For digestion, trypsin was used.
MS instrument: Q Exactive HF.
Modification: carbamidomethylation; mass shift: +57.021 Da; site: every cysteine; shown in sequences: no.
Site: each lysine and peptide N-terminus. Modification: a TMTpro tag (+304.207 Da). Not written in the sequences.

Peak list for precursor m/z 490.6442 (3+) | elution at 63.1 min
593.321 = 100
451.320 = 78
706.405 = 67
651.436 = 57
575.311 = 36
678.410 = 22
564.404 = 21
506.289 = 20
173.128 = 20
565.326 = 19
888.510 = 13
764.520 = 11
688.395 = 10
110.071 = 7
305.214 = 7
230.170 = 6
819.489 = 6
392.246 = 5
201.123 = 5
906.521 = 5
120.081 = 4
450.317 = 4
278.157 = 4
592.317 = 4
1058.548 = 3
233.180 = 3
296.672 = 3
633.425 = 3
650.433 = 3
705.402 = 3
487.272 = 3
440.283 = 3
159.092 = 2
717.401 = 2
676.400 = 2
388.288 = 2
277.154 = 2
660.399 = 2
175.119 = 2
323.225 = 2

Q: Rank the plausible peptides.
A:
#1 SNSLISIK: almost certain

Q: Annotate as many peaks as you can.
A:
| m/z | ion |
|---|---|
| 593.321 | b3 |
| 451.320 | y1 |
| 706.405 | b4 |
| 651.436 | y3 |
| 575.311 | b3-H2O |
| 678.410 | a4 |
| 564.404 | y2 |
| 506.289 | b2 |
| 173.128 | SL-CO internal |
| 565.326 | a3 |
| 888.510 | b6-H2O |
| 764.520 | y4 |
| 688.395 | b4-H2O |
| 305.214 | whole tag |
| 819.489 | b5 |
| 392.246 | b1 |
| 201.123 | SL internal |
| 906.521 | b6 |
| 633.425 | y3-H2O |

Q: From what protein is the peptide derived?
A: U5 small nuclear ribonucleoprotein 200 kDa helicase (Snrnp200, F1LNJ2), residues 2076 to 2083; number of other genes with the same peptide: 1.

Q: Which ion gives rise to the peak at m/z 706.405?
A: What appears at m/z 706.405 is b4, namely the first 4 residues (SNSL), charge 1+.